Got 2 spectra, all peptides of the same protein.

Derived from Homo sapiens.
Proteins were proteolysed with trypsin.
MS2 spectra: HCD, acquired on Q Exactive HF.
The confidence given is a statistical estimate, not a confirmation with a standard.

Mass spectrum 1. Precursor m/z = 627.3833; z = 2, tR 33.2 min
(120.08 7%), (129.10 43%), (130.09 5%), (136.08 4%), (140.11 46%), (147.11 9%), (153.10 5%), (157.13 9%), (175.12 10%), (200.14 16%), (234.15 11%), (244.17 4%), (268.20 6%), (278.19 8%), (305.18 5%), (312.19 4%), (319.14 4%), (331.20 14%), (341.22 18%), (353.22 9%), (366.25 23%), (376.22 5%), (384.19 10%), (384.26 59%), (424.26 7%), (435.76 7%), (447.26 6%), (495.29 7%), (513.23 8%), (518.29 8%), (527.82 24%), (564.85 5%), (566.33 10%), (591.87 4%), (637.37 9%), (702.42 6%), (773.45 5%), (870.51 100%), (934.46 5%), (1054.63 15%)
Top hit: AKK[+56.0262]PAK[+56.0262]AAAASK
Confidence in the match: good
Fragment matches:
(120.08 7%) ?, (129.10 43%) y1-H2O, (130.09 5%) y1-NH3, (136.08 4%) ?, (140.11 46%) ?, (147.11 9%) y1, (153.10 5%) ?, (157.13 9%) ?, (175.12 10%) ?, (200.14 16%) b2, (234.15 11%) y2, (244.17 4%) ?, (268.20 6%) ?, (278.19 8%) ?, (305.18 5%) y3, (312.19 4%) ?, (319.14 4%) ?, (331.20 14%) ?, (341.22 18%) ?, (353.22 9%) int. K[+56.0262]PA, (366.25 23%) b3-H2O, (376.22 5%) y4, (384.19 10%) ?, (384.26 59%) b3, (424.26 7%) int. PAK[+56.0262]A, (435.76 7%) y9^2+, (447.26 6%) y5, (495.29 7%) int. PAK[+56.0262]AA, (513.23 8%) ?, (518.29 8%) y6, (527.82 24%) y10^2+, (564.85 5%) ?, (566.33 10%) int. PAK[+56.0262]AAA, (591.87 4%) y11^2+, (637.37 9%) ?, (702.42 6%) y7, (773.45 5%) y8, (870.51 100%) y9, (934.46 5%) ?, (1054.63 15%) y10

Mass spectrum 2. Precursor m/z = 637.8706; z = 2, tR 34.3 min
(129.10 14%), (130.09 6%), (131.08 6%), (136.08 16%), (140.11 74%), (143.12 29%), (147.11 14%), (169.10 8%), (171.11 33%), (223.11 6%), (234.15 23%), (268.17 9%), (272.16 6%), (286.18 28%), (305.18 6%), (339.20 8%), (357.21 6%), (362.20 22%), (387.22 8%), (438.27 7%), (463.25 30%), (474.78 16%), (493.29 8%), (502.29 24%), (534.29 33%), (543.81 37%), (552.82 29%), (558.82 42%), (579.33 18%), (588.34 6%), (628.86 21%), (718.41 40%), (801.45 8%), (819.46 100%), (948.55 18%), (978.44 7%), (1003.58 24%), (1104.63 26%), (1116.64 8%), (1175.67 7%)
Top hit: VATK[+56.0262]TK[+56.0262]ATGASK
Confidence in the match: good
Fragment matches:
(129.10 14%) y1-H2O, (130.09 6%) y1-NH3, (131.08 6%) ?, (136.08 16%) ?, (140.11 74%) ?, (143.12 29%) a2, (147.11 14%) y1, (169.10 8%) ?, (171.11 33%) b2, (223.11 6%) ?, (234.15 23%) y2, (268.17 9%) int. TK[+56.0262]-H2O, (272.16 6%) b3, (286.18 28%) int. TK[+56.0262], (305.18 6%) y3, (339.20 8%) int. ATK[+56.0262]-H2O, (357.21 6%) int. ATK[+56.0262], (362.20 22%) y4, (387.22 8%) int. TK[+56.0262]T, (438.27 7%) b4-H2O, (463.25 30%) y5, (474.78 16%) ?, (493.29 8%) y9-H2O^2+, (502.29 24%) y9^2+, (534.29 33%) y6, (543.81 37%) y10-H2O^2+, (552.82 29%) y10^2+, (558.82 42%) ?, (579.33 18%) y11-H2O^2+, (588.34 6%) y11^2+, (628.86 21%) p-H2O^2+, (718.41 40%) y7, (801.45 8%) y8-H2O, (819.46 100%) y8, (948.55 18%) ?, (978.44 7%) ?, (1003.58 24%) y9, (1104.63 26%) y10, (1116.64 8%) ?, (1175.67 7%) y11

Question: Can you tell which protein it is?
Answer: Histone H1.1 (H1-1, Q02539).

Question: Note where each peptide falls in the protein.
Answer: AKKPAKAAAASK (24-35), VATKTKATGASK (126-137).

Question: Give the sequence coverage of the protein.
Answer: They cover 24 of 215 residues (11%).